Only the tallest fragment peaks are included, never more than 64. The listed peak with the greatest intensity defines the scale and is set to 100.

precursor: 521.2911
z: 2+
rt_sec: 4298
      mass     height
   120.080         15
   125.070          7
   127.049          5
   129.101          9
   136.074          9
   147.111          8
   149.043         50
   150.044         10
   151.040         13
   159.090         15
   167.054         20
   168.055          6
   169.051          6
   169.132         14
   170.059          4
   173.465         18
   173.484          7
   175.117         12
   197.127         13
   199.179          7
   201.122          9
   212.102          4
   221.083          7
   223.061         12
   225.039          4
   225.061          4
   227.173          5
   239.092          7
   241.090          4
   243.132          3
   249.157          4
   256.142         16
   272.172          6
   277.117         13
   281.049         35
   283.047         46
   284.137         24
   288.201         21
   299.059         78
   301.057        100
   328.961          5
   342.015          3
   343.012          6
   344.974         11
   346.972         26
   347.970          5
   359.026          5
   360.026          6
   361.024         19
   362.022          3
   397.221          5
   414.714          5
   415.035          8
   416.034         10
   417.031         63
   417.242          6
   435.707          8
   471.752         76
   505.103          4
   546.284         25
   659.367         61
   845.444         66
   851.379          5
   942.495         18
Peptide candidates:
1. VPWLEEIR 0.99
Monoisotopic mass: 1040.5655 Da | Explained intensity: 31% | Backbone bonds with an ion: 7 of 7 | Measured neutral mass: 1040.568 Da
Fragment matches: 175.117 = y1 | 288.201 = y2 | 417.242 = y3 | 546.284 = y4 | 659.367 = y5 | 845.444 = y6 | 942.495 = y7 | 471.752 = y7^2 | 197.127 = b2 | 414.714 = y6-NH3^2 | 169.132 = a2 | 397.221 = internal PWL | 159.090 = immonium W

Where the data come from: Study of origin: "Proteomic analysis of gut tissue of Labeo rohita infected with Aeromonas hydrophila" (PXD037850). The sample was sourced from Labeo rohita. Sample conditions: material: intestine tissue; treatment: vehicle (PBS injection); time: 48 hours post infection. The digestion used trypsin. For these measurements the instrument was Orbitrap Fusion and fragmentation was done by HCD.